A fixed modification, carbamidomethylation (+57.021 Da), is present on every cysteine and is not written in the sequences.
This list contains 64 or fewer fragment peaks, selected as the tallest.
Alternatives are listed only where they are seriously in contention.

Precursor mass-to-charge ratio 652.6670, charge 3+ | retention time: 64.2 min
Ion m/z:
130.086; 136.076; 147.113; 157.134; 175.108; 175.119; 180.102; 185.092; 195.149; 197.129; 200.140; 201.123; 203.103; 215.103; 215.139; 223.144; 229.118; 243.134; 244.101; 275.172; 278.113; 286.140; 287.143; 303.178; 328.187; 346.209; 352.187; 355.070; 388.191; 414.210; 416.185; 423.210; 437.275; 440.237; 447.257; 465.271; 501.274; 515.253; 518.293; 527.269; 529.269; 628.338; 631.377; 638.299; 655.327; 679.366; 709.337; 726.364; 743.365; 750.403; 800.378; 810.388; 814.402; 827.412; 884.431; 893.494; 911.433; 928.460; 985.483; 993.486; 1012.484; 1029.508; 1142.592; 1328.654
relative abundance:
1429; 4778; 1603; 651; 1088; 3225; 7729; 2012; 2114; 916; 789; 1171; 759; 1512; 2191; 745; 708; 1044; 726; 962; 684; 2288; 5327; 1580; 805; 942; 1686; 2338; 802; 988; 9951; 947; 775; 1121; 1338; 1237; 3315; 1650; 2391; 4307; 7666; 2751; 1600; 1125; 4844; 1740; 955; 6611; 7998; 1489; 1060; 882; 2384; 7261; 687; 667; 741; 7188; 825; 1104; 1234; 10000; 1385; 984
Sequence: [+42.0106]-IMEIVDAITTTAQSHQR (prob. 99%)
Modifications: acetylation on the N-terminus
Error: +0.5 ppm
Intensity explained: 71%
Measured neutral mass: 1954.979 Da
Residues the ladder does not order: I1-M2
Fragment ions:
int(TT-CO) 175.108
y1+ 175.119
int(TT-H2O) 185.092
int(IT-H2O) 197.129
int(TT) 203.103
int(VD) 215.103
int(IT) 215.139
int(EI) 243.134
int(VDA) 286.140
b2+ 287.143
y2+ 303.178
int(IVD) 328.187
a3+ 388.191
y7++ 414.210
b3+ 416.185
y3-NH3+ 423.210
y3+ 440.237
a4+ 501.274
y9++ 515.253
y4+ 527.269
b4+ 529.269
b5+ 628.338
y5-NH3+ 638.299
y5+ 655.327
y6-NH3+ 709.337
y6+ 726.364
b6+ 743.365
y7-NH3+ 810.388
b7+ 814.402
y7+ 827.412
y8-NH3+ 911.433
y8+ 928.460
y9-NH3+ 1012.484
y9+ 1029.508
y10+ 1142.592
y12+ 1328.654

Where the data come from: The sample under study is from Homo sapiens. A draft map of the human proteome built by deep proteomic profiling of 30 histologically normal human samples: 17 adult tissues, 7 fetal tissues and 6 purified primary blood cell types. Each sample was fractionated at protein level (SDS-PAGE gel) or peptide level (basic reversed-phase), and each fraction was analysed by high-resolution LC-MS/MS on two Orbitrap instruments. Sample details: clinical group: histologically normal; time: fetal; material: heart; extract: SDS-PAGE gel protein fractionation; method: gel fractionation, LTQ Orbitrap Velos; fraction: 11. For digestion, trypsin was used. Acquired with HCD fragmentation.